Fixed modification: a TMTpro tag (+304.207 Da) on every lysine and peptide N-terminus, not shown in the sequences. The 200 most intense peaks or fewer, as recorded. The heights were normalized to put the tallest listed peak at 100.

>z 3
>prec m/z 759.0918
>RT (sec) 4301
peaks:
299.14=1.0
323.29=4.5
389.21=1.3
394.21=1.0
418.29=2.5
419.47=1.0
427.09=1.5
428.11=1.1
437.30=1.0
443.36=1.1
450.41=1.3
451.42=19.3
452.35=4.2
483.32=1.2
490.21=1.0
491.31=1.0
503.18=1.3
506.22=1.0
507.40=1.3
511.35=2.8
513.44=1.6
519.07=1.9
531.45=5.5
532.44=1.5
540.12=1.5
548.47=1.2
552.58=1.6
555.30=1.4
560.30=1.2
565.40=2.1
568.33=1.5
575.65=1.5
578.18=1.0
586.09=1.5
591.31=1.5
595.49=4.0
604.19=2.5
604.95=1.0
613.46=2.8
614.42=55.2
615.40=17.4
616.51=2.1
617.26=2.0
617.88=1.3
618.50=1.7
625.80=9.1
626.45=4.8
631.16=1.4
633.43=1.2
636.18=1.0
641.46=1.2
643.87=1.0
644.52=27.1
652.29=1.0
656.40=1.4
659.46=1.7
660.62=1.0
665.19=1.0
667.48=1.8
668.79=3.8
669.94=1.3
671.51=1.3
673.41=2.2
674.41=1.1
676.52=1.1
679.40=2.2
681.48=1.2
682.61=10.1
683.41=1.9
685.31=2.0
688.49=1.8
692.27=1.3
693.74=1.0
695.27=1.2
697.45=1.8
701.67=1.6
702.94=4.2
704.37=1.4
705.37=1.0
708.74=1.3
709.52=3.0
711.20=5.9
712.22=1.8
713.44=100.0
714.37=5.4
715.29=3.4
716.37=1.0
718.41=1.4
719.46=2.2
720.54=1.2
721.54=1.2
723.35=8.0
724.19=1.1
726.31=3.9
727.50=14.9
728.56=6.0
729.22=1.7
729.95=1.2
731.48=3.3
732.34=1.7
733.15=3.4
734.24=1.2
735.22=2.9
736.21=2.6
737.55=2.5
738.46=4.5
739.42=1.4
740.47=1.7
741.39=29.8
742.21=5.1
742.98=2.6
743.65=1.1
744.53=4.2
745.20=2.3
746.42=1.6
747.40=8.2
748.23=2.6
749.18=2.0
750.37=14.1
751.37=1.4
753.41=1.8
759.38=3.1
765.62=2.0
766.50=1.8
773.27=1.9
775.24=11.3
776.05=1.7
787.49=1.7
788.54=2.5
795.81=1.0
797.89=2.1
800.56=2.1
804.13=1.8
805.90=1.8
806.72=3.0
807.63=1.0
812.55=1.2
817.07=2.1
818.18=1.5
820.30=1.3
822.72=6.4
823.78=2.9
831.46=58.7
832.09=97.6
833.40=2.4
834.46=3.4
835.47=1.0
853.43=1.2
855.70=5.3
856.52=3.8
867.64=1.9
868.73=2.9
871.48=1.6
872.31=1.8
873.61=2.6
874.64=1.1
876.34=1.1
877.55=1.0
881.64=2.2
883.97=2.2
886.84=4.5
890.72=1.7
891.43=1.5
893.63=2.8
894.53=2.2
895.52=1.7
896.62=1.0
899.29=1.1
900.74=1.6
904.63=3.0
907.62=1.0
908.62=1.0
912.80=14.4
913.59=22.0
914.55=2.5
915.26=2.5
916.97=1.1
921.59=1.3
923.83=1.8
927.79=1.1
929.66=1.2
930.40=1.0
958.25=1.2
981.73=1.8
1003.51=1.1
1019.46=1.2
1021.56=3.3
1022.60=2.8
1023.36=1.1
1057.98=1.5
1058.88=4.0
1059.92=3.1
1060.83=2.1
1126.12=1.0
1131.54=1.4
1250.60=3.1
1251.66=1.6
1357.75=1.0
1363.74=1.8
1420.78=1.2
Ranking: {"IISM[Oxidation]QQGGDLGQIYK": "99%"}
PTMs: oxidation on M4 | Precursor error: -0.1 ppm | Intensity explained: 28% | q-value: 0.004 | Source protein: Arginine kinase 1 (Argk1, P48610) | Residues whose order the peaks leave open: S3-Q5, G7-D9
Annotated peaks: b13++ at 831.46; y2 at 614.42; y1 at 451.42; y2 isotope at 615.40; y3 at 727.50; y5 or b14++ at 912.80; b12++ at 775.24; b10++ at 682.61; b9++ at 625.80; y3 isotope at 728.56; b2 at 531.45; y4 at 855.70; y1 isotope at 452.35; y4 isotope at 856.52; b6 at 1021.56; y3-H2O at 709.52; b5 at 893.63; b1 at 418.29; b2 isotope at 532.44

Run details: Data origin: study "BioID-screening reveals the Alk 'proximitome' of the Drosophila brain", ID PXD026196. Biological source: Drosophila melanogaster. Sample conditions: material: larval brain; extract: streptavidin pull-down of biotinylated proteins. Protease used: trypsin. The instrument was Orbitrap Fusion Lumos, and the fragmentation method was CID. MS2 resolution: low (0.5 m/z tolerance).